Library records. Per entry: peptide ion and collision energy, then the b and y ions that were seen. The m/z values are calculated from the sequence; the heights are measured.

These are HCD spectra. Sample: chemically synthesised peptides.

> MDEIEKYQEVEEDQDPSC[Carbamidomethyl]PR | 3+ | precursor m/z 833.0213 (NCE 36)
peak 175.119 4 <y1>,
peak 247.075 15 <b2>,
peak 272.172 11 <y2>,
peak 308.647 5 <y5++>,
peak 376.117 17 <b3>,
peak 432.202 5 <y3>,
peak 489.201 2 <b4>,
peak 519.234 7 <y4>,
peak 616.287 100 <y5>,
peak 731.314 9 <y6>,
peak 746.339 2 <b6>,
peak 859.373 7 <y7>,
peak 909.402 2 <b7>,
peak 974.400 9 <y8>,
peak 1103.442 7 <y9>,
peak 1166.503 4 <b9>,
peak 1232.485 6 <y10>

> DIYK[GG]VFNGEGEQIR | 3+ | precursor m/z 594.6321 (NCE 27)
peak 175.119 14 <y1>,
peak 229.118 100 <b2>,
peak 288.203 5 <y2>,
peak 301.666 3 <y5++>,
peak 392.182 4 <b3>,
peak 394.698 1 <y7++>,
peak 416.262 26 <y3>,
peak 451.720 3 <y8++>,
peak 525.254 4 <y9++>,
peak 574.788 2 <y10++>,
peak 602.326 54 <y5>,
peak 634.320 3 <b4>,
peak 695.857 32 <y11++>,
peak 731.368 11 <y6>,
peak 733.388 6 <b5>,
peak 777.389 79 <y12++>,
peak 788.390 32 <y7>,
peak 880.456 2 <b6>,
peak 902.433 17 <y8>,
peak 1049.501 22 <y9>,
peak 1148.569 18 <y10>

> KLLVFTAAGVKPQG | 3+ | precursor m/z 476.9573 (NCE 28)
peak 204.098 2 <y2>,
peak 242.186 1 <b2>,
peak 264.661 2 <y5++>,
peak 293.171 2 <y6++>,
peak 301.151 56 <y3>,
peak 328.690 10 <y7++>,
peak 351.731 8 <b6++>,
peak 355.270 4 <b3>,
peak 364.208 2 <y8++>,
peak 387.250 4 <b7++>,
peak 422.768 2 <b8++>,
peak 429.246 26 <y4>,
peak 454.339 20 <b4>,
peak 528.314 16 <y5>,
peak 585.336 100 <y6>,
peak 601.407 28 <b5>,
peak 656.373 63 <y7>,
peak 702.455 29 <b6>,
peak 727.410 16 <y8>,
peak 773.492 51 <b7>,
peak 828.457 4 <y9>,
peak 844.529 3 <b8>,
peak 901.551 4 <b9>,
peak 1000.619 2 <b10>